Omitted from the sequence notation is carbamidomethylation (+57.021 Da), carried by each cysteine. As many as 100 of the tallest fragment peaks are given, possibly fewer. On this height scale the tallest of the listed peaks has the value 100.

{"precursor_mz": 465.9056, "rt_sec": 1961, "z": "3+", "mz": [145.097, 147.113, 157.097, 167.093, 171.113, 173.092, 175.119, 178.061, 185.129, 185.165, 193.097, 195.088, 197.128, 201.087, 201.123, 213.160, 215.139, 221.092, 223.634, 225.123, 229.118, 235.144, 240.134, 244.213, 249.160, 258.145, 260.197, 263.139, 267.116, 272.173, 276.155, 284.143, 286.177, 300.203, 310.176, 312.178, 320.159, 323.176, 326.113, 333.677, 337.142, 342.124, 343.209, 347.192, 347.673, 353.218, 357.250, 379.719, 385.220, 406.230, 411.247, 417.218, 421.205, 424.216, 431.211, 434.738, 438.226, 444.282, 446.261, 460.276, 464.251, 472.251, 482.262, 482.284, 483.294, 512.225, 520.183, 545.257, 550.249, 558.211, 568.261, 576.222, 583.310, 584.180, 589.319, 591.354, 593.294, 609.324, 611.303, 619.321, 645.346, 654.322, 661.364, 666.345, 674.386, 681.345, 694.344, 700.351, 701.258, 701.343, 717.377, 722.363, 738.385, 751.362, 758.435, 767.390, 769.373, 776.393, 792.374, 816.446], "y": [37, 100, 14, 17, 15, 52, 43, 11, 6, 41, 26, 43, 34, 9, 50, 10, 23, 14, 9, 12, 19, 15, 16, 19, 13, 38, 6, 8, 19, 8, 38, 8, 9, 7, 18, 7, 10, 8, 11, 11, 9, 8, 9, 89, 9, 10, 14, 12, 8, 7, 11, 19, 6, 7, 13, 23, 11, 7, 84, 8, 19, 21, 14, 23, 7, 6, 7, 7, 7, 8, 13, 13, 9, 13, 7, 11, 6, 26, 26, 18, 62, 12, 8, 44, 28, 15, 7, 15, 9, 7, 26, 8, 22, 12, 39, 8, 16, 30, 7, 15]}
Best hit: ELKEETGYVAEK
ID confidence: 99%
Modified residues: none
Molecular formula: C61H98N14O23
Explained intensity: 30%
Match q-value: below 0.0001
Protein's organism: Entamoeba histolytica
Observed mass: 1394.695 Da
Peak annotations: y1 147.113, a2 215.139, y4^2+ 223.634, b2-H2O 225.123, y2-H2O 258.145, y2 276.155, int(GYV) 320.159, y6^2+ 333.677, y3 347.192, b3-H2O 353.218, int(TGYV) 421.205, y4 446.261, b4-H2O 482.262, y5 609.324, b5-H2O 611.303, y6 666.345, y7 767.390, b7-H2O 769.373
Probably co-isolated: GHM[Oxidation]FSPLK (2+, m/z 466.74): b2 195.088, y2 260.197, b3 342.124, y3 357.250, y4 444.282, b5 576.222, y5 591.354, y6 738.385

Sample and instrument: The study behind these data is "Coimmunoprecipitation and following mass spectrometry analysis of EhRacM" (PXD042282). Sample: Entamoeba histolytica HM-1:IMSS. Sample conditions: strain: HM-1:IMSS; material: trophozoites; genotype: empty vector (pEhEx-HA mock); treatment: DSP crosslinking; medium: BIS medium; extract: anti-HA co-immunoprecipitation eluate. Proteolysis: trypsin. MS used: Orbitrap Fusion Lumos.